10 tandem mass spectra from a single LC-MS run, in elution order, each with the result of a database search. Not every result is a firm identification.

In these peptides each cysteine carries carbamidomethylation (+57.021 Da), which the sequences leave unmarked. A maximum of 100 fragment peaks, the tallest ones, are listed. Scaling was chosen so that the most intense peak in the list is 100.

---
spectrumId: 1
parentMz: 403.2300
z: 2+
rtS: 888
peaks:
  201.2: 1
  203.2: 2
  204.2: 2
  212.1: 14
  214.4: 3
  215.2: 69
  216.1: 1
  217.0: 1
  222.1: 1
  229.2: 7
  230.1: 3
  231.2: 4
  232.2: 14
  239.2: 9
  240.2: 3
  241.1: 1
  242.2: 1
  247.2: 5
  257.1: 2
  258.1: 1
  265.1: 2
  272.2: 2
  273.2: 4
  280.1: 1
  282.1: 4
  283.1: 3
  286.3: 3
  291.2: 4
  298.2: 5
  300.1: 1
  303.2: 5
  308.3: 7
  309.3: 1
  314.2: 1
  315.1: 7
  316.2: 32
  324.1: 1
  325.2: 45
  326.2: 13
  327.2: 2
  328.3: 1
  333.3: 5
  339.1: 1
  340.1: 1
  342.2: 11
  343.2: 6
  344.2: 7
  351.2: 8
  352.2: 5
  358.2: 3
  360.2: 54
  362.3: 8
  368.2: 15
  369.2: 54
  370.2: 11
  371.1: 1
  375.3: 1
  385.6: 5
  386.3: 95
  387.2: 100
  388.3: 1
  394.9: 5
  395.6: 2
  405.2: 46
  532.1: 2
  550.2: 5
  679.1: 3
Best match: none found
Measured neutral mass: 804.445 Da

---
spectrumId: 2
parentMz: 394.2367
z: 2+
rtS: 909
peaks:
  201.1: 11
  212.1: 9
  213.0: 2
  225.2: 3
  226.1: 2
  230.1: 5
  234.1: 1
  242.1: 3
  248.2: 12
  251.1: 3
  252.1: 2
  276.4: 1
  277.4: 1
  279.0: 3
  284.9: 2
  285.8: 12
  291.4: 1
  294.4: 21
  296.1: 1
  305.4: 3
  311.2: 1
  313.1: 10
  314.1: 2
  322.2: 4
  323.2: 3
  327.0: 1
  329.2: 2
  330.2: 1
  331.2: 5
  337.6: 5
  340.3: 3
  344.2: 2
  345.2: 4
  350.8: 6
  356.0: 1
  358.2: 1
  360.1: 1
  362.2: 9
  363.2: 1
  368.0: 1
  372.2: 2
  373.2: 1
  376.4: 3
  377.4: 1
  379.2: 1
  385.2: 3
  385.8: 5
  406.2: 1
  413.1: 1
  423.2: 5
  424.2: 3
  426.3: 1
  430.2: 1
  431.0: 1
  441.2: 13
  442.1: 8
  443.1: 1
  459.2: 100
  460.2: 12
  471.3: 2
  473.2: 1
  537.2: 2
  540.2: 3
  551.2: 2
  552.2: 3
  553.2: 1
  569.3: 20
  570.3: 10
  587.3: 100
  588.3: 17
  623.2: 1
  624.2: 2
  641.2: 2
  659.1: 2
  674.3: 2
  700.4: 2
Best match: SIKPNTK (confidence 95%)
Theoretical neutral mass: 786.4600 Da
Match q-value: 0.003
Measured neutral mass: 786.459 Da
Fragment ions: b2 = 201.1; y2 = 248.2; y5++ = 294.4; y3-H2O = 344.2; y3-NH3 = 345.2; y6++ = 350.8; y3 = 362.2; y3 iso1 = 363.2; y4-H2O = 441.2; y4 = 459.2; y4 iso1 = 460.2; b5 = 540.2; y5-H2O = 569.3; y5-H2O iso1 = 570.3; y5 = 587.3; y5 iso1 = 588.3; y6 = 700.4

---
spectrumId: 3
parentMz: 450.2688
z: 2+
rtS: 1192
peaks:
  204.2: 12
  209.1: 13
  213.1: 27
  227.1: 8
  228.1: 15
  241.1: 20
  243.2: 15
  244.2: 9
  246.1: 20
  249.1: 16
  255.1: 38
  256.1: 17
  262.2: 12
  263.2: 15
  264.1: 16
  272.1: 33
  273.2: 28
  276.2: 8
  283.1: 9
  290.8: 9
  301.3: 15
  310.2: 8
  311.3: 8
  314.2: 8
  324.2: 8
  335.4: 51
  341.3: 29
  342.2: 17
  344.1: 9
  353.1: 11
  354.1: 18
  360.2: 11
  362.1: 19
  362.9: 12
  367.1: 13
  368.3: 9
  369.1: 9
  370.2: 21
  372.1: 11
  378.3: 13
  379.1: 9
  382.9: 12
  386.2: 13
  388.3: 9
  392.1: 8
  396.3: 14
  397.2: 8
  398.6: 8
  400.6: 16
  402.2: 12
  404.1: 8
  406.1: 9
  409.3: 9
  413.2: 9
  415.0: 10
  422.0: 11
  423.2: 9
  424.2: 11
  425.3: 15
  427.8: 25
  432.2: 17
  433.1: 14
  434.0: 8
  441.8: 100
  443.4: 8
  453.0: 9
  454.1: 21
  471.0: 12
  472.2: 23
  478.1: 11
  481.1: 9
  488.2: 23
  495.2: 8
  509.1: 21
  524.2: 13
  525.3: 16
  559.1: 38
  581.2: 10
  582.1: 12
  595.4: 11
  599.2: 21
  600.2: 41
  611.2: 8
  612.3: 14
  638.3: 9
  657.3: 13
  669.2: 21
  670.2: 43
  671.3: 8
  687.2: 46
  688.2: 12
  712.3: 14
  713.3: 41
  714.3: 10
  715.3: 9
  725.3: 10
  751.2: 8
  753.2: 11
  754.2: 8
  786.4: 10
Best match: LVQAGANVK (confidence 85%)
Theoretical neutral mass: 898.5236 Da
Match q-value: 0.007
Measured neutral mass: 898.523 Da
Fragment ions: b2 = 213.1; y2-H2O = 228.1; y2 = 246.1; b3-NH3 = 324.2; b3 = 341.3; y3 = 360.2; y5 = 488.2; y6 = 559.1; y7 = 687.2; y7 iso1 = 688.2; y8 = 786.4

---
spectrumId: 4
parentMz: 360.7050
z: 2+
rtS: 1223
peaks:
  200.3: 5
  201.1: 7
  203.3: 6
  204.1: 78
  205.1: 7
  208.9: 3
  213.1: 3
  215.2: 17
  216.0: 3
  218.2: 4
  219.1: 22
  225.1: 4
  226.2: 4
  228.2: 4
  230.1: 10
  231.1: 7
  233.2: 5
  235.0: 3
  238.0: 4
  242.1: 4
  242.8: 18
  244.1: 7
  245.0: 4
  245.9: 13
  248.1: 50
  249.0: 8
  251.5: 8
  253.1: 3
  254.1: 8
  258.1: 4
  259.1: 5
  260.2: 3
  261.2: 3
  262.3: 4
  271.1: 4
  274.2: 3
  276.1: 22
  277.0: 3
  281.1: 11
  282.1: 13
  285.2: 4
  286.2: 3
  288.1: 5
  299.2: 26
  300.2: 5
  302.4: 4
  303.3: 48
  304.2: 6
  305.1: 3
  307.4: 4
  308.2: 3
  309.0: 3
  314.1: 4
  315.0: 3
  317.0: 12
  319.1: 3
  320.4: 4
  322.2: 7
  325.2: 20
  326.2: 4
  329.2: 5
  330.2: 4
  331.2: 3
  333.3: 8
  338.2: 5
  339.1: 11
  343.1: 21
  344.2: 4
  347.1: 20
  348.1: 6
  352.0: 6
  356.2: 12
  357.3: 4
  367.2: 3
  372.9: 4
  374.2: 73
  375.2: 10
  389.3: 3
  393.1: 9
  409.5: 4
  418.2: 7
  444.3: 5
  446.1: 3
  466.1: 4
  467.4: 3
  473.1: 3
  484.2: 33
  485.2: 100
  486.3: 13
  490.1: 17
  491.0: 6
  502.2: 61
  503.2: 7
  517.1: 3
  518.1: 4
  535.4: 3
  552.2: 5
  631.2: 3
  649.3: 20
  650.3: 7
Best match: AFQAVGK (confidence 80%)
Measured neutral mass: 719.395 Da
Fragment ions: y2 = 204.1; b2 = 219.1; y3 = 303.3; a3 = 319.1; y6++ = 325.2; b3 = 347.1; y4 = 374.2; y4 iso1 = 375.2; b4 = 418.2; y5-NH3 = 485.2; y5-NH3 iso1 = 486.3; y5 = 502.2; y5 iso1 = 503.2; y6 = 649.3; y6 iso1 = 650.3

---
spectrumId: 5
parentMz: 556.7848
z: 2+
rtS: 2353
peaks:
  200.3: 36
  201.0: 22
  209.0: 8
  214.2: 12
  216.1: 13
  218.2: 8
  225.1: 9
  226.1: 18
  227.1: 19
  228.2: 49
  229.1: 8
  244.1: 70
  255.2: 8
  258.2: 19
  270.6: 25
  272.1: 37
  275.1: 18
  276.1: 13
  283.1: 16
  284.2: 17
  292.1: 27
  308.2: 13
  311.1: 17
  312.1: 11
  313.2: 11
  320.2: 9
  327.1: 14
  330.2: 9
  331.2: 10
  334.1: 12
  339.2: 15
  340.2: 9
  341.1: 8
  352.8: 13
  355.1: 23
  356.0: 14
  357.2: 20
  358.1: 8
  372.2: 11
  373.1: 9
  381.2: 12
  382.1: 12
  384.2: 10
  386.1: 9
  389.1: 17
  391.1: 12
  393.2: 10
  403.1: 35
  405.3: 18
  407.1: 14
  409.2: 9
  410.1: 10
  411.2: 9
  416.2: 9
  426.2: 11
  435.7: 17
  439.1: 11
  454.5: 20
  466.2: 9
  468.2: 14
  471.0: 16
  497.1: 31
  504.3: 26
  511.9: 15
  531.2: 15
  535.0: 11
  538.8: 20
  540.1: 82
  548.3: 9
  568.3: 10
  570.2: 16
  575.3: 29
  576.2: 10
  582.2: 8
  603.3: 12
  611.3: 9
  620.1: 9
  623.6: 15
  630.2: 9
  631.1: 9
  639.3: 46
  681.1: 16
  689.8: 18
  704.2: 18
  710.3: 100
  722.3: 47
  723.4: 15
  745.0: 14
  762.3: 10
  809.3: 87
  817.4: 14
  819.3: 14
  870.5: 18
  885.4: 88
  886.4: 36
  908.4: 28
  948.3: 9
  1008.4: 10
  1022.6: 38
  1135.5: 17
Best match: NIYFADIEK (confidence 85%)
Theoretical neutral mass: 1111.5550 Da
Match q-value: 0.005
Measured neutral mass: 1111.555 Da
Fragment ions: a2 = 200.3; b2 = 228.2; y3 = 389.1; b3 = 391.1; y4 = 504.3; y5 = 575.3; y5 iso1 = 576.2; y6 = 722.3; y6 iso1 = 723.4; y7 = 885.4; y7 iso1 = 886.4

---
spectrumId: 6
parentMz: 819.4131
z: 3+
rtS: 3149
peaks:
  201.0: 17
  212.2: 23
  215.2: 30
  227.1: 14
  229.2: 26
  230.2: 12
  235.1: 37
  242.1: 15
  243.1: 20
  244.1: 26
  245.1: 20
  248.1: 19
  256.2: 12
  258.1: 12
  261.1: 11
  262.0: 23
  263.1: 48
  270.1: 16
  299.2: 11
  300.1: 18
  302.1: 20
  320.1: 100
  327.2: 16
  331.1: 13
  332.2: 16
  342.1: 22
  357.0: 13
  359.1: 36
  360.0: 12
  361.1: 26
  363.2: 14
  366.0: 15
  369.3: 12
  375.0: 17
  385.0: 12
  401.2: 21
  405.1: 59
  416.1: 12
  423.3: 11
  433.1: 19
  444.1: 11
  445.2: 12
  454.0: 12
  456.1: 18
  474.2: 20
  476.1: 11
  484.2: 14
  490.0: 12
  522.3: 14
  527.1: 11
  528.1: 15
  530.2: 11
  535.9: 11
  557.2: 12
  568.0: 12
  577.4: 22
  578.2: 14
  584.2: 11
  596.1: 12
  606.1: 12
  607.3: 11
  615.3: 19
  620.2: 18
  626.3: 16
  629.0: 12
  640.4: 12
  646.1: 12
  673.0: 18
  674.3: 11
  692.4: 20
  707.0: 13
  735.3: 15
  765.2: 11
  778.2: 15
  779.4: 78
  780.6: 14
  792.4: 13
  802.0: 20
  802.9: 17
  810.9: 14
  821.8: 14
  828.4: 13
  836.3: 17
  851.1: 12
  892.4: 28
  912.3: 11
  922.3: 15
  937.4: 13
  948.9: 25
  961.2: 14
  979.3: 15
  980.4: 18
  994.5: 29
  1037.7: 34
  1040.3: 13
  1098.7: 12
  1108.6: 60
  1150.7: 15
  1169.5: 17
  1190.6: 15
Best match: no confident match
Measured neutral mass: 2455.217 Da

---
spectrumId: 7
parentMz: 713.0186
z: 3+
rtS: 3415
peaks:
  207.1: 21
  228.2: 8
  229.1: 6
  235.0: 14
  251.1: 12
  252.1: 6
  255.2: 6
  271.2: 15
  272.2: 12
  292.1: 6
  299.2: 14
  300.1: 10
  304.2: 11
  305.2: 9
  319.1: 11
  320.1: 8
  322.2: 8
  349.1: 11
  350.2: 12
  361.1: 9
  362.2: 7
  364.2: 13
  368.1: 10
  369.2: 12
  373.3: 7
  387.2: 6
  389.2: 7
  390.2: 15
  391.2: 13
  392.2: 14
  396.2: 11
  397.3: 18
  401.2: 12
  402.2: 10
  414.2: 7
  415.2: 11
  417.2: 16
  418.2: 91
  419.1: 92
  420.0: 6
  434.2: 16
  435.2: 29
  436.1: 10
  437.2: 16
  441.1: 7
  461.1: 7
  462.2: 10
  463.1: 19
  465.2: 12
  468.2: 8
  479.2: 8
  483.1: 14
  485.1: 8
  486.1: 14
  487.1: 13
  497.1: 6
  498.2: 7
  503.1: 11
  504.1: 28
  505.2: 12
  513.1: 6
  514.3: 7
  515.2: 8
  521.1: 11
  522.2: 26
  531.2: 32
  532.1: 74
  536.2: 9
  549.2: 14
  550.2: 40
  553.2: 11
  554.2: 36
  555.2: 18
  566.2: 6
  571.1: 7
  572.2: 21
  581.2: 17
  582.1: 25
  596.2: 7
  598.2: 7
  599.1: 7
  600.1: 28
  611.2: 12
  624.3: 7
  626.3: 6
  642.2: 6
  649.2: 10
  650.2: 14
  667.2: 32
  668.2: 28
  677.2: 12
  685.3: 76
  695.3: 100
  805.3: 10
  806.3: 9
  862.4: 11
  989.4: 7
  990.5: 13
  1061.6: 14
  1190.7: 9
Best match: not identified
Measured neutral mass: 2136.034 Da

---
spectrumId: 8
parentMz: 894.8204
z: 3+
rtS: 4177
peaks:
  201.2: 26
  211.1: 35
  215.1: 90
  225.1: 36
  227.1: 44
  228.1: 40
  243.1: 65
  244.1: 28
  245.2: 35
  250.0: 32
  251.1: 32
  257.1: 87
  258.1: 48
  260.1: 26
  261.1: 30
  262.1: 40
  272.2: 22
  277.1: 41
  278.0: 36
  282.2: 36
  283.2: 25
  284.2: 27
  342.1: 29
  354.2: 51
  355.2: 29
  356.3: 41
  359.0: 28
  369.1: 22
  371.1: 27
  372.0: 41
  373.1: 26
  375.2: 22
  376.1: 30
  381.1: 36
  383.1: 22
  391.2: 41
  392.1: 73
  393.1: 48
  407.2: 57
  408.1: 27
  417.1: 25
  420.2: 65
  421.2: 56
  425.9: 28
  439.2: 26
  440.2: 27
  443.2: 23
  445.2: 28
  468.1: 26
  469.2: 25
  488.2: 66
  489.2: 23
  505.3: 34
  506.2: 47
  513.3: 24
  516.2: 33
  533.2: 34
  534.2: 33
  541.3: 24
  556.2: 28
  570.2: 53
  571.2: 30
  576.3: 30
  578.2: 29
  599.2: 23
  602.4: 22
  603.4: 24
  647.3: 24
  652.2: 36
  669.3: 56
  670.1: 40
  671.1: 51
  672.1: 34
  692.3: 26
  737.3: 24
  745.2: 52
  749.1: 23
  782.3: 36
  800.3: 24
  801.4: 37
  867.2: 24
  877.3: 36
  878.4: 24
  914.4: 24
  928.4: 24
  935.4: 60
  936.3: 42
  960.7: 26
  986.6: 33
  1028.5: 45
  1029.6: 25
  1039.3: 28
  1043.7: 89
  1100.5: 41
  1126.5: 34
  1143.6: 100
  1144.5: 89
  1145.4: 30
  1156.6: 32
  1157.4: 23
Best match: ELELLDTPGILWPKFEDELVGLR (confidence 60%)
Measured neutral mass: 2681.439 Da
Fragment ions: a2 = 215.1; b2 = 243.1; b3 = 372.0; y10++ = 603.4; y11++ = 652.2; y12++ = 745.2; y7 = 801.4; b15++ = 877.3; y16++ = 935.4; y20++ = 1156.6

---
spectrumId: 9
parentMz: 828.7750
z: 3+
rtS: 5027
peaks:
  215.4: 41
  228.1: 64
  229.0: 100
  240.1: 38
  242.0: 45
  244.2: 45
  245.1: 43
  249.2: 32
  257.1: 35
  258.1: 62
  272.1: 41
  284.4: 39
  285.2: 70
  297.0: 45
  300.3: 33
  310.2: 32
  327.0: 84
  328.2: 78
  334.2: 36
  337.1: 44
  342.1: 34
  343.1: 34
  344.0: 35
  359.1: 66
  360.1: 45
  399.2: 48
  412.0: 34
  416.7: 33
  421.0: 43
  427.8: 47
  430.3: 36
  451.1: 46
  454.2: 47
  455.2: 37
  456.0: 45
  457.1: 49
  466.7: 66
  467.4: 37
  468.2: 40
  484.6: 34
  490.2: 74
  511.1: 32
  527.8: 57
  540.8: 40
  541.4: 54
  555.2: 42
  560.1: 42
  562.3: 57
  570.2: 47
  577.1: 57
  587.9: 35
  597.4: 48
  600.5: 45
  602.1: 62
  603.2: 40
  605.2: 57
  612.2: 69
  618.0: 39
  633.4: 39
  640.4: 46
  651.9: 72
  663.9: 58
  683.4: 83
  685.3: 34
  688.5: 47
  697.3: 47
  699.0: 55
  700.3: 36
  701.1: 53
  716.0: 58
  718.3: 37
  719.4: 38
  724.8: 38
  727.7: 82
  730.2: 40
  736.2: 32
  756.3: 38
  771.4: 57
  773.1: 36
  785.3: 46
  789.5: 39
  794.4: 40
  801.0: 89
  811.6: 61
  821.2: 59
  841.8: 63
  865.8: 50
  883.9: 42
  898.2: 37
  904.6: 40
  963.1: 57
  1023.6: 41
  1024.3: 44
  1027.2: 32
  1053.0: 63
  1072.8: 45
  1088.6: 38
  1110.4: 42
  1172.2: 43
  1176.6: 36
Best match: no confident match
Measured neutral mass: 2483.303 Da

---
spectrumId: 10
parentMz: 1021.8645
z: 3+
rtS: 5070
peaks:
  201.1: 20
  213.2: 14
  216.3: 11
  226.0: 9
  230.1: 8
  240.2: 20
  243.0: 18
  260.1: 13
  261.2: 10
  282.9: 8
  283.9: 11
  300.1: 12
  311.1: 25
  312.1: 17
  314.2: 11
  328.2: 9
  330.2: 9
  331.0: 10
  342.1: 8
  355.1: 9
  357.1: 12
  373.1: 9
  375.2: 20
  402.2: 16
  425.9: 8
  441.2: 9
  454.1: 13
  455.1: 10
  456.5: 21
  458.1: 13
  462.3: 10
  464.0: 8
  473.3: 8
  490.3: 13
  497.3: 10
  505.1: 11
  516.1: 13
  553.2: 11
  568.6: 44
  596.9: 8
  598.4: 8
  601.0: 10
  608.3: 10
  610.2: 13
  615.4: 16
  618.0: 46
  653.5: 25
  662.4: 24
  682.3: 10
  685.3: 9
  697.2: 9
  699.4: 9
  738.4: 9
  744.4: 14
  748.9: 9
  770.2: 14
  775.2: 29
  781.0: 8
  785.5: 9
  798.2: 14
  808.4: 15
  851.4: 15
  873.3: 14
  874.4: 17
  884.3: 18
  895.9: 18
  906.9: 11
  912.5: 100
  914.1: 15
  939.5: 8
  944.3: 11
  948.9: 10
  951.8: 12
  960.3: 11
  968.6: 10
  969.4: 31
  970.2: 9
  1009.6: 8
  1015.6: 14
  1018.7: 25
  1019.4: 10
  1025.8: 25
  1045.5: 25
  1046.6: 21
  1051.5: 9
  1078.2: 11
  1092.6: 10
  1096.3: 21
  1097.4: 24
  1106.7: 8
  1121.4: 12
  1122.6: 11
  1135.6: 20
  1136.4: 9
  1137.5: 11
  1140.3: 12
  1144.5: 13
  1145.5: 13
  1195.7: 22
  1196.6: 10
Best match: unassigned
Measured neutral mass: 3062.572 Da

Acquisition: Sample source (organism): Bacillus subtilis subsp. subtilis NCIB 3610 = ATCC 6051 = DSM 10. Sample details: strain: NCIB 3610; material: pellicle biofilm cells; time: 28 h. Digest: trypsin. Acquired with HCD fragmentation. MS2 resolution: low (0.5 m/z tolerance).